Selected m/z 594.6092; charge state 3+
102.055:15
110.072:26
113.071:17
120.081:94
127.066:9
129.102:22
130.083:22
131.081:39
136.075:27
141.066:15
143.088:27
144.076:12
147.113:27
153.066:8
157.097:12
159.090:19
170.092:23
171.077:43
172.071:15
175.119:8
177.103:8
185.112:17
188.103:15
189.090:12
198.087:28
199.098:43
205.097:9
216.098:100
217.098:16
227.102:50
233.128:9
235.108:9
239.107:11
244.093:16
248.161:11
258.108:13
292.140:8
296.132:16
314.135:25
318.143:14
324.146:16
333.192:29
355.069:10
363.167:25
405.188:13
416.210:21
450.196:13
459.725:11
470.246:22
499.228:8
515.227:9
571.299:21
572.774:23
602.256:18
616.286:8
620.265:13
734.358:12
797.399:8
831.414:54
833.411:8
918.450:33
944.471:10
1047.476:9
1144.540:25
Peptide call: (cam)-TGFSTSPESPYTHWK - likely
Precursor neutral mass: 1780.806 Da
Ion assignments: b2 at 216.10 | imm. F at 120.08 | y6 at 831.41 | int(PE) at 227.10 | a1 at 131.08 | y7 at 918.45 | y2 at 333.19 | b2-H2O at 198.09 | imm. Y at 136.08 | y1 at 147.11 | imm. H at 110.07 | y9 at 1144.54 | int(SPE) at 314.14 | b3 at 363.17 | y9++ at 572.77 | y3 at 470.25 | y1-H2O at 129.10 | y4 at 571.30 | y6++ at 416.21 | imm. W at 159.09 | int(FS-H2O) at 217.10 | int(HW) at 324.15 | imm. E at 102.06 | a2 at 188.10 | b6-H2O at 620.27 | b4 at 450.20 | y5 at 734.36 | y7++ at 459.73 | y8 at 1047.48 | int(FS) at 235.11 | int(GF) at 205.10 | int(GF-CO) at 177.10 | y10++ at 616.29 | int(PYTH) at 499.23

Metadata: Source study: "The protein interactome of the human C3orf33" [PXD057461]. Taxonomy: Homo sapiens. Conditions of this sample: strain: U2OS; material: cells; genotype: stable expression of 3xFlag-tagged C3orf33; treatment: anti-Flag affinity purification; medium: DMEM high glucose with 10% FBS; extract: anti-Flag bead eluate (3xFlag peptide competition). Digested with trypsin. Data were collected on Q Exactive.